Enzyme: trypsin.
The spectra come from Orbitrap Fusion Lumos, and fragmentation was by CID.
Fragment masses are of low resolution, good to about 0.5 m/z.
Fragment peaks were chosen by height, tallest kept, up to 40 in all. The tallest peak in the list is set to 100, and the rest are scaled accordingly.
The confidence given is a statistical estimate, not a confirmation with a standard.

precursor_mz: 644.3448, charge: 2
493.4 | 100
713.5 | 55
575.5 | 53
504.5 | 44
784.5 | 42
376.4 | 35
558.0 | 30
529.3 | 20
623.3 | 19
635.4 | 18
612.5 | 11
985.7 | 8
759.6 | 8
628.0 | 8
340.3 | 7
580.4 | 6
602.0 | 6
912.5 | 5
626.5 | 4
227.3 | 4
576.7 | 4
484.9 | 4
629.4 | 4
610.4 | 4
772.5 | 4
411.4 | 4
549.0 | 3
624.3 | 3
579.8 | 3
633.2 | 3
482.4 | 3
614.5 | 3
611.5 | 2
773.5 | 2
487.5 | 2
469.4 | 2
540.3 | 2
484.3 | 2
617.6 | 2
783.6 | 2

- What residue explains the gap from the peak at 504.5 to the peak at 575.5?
  Delta = 71.0; match: alanine (A) (residue mass 71.0).

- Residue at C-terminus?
  Lysine [K].

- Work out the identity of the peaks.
  y1 +K[+229.1629] at 376.4, y2 +Q at 504.5, y3 +A at 575.5, y5 +LA at 759.6, y7 +PE at 985.7, y7^2+ at 493.4, y8^2+ +E at 558.0, b4 at 529.3, b6 +LA at 713.5, b7 +A at 784.5, b8 +Q at 912.5, y2-NH3 at 487.5, y4-NH3 at 629.4, a5 at 614.5, p-H2O^2+ at 635.4

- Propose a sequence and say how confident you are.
  [+42.0106]-MEPELAAQK[+229.1629] (prob. 99%)

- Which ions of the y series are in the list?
  y1, y2, y3, y5, y7 and y8.

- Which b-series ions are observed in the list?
  b4, b6, b7 and b8.